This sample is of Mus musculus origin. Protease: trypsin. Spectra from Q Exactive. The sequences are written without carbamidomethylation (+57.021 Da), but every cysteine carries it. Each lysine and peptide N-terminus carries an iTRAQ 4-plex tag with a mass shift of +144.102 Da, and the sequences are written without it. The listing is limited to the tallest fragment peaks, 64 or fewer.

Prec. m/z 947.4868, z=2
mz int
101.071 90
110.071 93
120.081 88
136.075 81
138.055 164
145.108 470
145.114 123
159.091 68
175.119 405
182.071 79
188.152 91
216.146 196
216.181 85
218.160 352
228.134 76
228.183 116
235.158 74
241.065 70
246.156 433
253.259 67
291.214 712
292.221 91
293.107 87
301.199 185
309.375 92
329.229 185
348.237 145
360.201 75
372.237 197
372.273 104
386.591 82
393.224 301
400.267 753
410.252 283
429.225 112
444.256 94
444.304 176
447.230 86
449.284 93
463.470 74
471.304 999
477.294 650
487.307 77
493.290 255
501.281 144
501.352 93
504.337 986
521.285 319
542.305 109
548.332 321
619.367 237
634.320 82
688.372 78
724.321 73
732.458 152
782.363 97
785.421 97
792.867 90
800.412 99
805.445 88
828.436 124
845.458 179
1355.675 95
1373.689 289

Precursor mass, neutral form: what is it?
The expression (m/z − 1.00728) × 2 evaluates to 1892.959 Da.

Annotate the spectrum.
{"175.119": "y1", "504.337": "y3", "619.367": "y4", "845.458": "y6", "1373.689": "y11", "246.156": "b1", "393.224": "b2", "521.285": "b3", "487.307": "y3-NH3", "828.436": "y6-NH3", "1355.675": "y11-H2O", "218.160": "a1", "493.290": "a3", "101.071": "imm(Q)", "120.081": "imm(F)", "159.091": "imm(W)", "145.108": "cleaved tag"}

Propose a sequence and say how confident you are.
  TFQPGSWTPEDGKR - 99%

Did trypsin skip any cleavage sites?
Yes; the enzyme missed 1, after K13.

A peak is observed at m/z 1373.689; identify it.
m/z 1373.689 is y11: the last 11 residues (PGSWTPEDGKR), charge 1+.